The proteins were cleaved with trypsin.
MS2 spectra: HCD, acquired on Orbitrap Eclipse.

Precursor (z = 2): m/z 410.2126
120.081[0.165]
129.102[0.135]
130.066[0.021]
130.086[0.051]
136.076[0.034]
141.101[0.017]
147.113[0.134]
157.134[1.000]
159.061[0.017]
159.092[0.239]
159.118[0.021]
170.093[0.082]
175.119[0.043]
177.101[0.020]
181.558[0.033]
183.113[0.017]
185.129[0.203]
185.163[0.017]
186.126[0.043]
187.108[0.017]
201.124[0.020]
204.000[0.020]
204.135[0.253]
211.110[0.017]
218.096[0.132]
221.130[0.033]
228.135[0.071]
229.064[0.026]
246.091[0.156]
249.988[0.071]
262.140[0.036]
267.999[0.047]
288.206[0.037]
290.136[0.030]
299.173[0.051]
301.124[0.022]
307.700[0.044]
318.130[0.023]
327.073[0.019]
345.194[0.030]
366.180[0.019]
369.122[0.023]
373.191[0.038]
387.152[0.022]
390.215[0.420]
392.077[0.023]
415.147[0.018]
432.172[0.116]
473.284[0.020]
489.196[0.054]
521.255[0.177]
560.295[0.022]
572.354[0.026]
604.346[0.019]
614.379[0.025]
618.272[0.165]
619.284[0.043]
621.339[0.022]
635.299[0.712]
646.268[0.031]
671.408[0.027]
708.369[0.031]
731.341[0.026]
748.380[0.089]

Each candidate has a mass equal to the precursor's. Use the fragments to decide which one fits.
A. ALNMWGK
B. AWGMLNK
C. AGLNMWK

A
In terms of matched b and y ions, the counts are 8 for A, 2 for B and 2 for C.

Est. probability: 0.99
Fragment assignments: y1-H2O at 129.102, y1-NH3 at 130.086, y1 at 147.113, a2 at 157.134, imm(W) at 159.092, b2 at 185.129, y2-NH3 at 187.108, y2 at 204.135, internal NM-CO at 218.096, internal LN at 228.135, internal NM at 246.091, b3 at 299.173, internal MW at 318.130, y6-NH3++ at 366.180, y3-NH3 at 373.191, y3 at 390.215, internal NMW at 432.172, internal NMWG at 489.196, y4 at 521.255, y5-NH3 at 618.272, y5 at 635.299, y6 at 748.380